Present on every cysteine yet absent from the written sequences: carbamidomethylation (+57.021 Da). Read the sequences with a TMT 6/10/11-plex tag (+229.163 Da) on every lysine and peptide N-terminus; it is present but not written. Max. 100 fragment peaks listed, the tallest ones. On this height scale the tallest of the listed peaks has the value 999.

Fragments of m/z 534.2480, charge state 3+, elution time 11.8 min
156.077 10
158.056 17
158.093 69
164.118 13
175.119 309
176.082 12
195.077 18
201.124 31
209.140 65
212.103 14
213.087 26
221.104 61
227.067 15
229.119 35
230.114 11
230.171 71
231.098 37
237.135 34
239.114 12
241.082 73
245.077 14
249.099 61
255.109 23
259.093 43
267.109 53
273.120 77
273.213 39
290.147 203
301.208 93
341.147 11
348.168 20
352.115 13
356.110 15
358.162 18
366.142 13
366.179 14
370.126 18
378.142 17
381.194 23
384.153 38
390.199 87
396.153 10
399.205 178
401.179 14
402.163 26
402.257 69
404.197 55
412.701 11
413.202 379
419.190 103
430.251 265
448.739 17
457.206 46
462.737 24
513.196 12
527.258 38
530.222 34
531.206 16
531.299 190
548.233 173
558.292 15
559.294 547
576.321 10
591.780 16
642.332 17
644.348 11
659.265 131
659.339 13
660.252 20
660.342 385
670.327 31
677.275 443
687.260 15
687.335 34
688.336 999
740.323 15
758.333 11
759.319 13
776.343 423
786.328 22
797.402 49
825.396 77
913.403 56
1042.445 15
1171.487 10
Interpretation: AEEEHVEEEDR 0.99
Monoisotopic mass: 1599.7215 Da; Explained intensity: 88%; Bond coverage: 10 of 10; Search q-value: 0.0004; Residues whose order the peaks leave open: none
Matched peaks:
b4	688.336
b3	559.294
y5	677.275
y6	776.343
a4	660.342
b5^2	413.202
y1	175.119
b2	430.251
y2	290.147
a3	531.299
y4	548.233
y5-18	659.265
y3	419.190
b1	301.208
y2-17	273.120
b5	825.396
internal EE-18	241.082
whole tag	230.171
a2	402.257
y1-17	158.093
internal HV-28	209.140
internal EH-18	249.099
y7	913.403
b5-18^2	404.197
internal EH	267.109
a5	797.402
y7^2	457.206
internal EE	259.093
a1	273.213
b7^2	527.258
internal EE-28	231.098
internal VE	229.119
internal HV	237.135
y4-18	530.222
internal VE-28	201.124
b4-18	670.327
y3-17	402.163
b6^2	462.737
y5-17	660.252
internal EHV-18	348.168
internal VEE	358.162
internal EEH-18	378.142
y4-17	531.206
b8^2	591.780
internal ED-18	227.067
y8	1042.445
y3-18	401.179
internal EHV	366.179
internal ED	245.077
y6-17	759.319
internal EH-28	239.114
y6-18	758.333
internal EEH	396.153
y9	1171.487

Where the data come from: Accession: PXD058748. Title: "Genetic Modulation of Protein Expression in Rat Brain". Origin (species): Rattus norvegicus. Recorded for this sample: material: whole brain. The protease here was trypsin. Setup: Orbitrap Fusion, HCD.